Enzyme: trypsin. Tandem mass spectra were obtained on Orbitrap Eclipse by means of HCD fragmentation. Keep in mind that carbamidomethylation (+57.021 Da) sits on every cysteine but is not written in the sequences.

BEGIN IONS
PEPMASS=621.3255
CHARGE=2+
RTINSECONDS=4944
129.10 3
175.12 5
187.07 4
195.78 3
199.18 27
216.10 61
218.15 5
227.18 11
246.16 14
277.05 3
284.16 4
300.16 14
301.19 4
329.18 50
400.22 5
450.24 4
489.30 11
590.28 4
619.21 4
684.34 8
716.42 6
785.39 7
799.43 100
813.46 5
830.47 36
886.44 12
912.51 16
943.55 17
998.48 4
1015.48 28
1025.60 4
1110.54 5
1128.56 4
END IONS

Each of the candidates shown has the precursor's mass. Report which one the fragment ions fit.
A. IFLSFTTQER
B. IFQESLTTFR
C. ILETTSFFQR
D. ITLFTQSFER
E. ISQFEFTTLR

Answer C: ILETTSFFQR. The matched b and y ions number 2 for A, 2 for B, 8 for C, 2 for D and 3 for E.

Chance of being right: 99%
Explained peaks: 1015.48 -> y8 | 199.18 -> a2 | 886.44 -> y7 | 227.18 -> b2 | 684.34 -> y5 | 785.39 -> y6 | 175.12 -> y1 | 1110.54 -> y9-H2O | 1128.56 -> y9 | 450.24 -> y3